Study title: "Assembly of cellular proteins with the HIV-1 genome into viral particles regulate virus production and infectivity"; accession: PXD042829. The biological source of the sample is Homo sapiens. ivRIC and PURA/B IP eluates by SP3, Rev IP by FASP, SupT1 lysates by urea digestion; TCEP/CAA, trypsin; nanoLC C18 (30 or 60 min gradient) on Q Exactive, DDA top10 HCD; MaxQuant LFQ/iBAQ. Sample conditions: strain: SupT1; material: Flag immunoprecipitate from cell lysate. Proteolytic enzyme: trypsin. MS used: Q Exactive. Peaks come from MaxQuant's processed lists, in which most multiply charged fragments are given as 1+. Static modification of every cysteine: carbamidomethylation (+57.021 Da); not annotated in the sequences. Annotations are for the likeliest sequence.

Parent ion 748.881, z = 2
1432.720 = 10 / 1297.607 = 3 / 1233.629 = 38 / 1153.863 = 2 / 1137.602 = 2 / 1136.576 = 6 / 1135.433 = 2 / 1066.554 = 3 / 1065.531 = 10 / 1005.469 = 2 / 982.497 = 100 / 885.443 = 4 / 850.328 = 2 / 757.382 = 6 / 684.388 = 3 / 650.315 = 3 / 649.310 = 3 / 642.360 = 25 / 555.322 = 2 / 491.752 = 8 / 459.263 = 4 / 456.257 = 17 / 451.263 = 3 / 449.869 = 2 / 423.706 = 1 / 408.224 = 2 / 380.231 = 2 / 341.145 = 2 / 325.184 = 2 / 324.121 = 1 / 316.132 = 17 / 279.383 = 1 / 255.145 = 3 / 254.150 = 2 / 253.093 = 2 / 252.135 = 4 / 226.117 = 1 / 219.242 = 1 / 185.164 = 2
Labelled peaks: 456.257 is y4 | 555.322 is y5 +V | 642.360 is y6 +S | 757.382 is y7 +D | 885.443 is y8 +Q | 982.497 is y9 +P | 491.752 is y9++ | 1297.607 is y12 +PAM[Oxidation] | 649.310 is y12++ | 255.145 is y2-NH3 | 1065.531 is y10-CH4SO | 1136.576 is y11-CH4SO | 1233.629 is y12-CH4SO | 451.263 is b5-CH4SO | 226.117 is int PQ | 316.132 is int PAM[Oxidation] | 341.145 is int PQD
Rank 1: AKPAM[Oxidation]PQDSVPSPR (0.99)
PTMs: oxidation on M5 | Monoisotopic mass: 1495.7453 Da | Intensity explained: 82% | Backbone bonds with an ion: 7 of 13 | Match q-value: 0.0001 | Source protein: ATP-citrate synthase (ACLY, P53396) | Location: 470-483 | Species: Homo sapiens | Precursor neutral mass: 1495.747 Da | Stretches of unproven order: A1-K2, P3-M5, P11-R14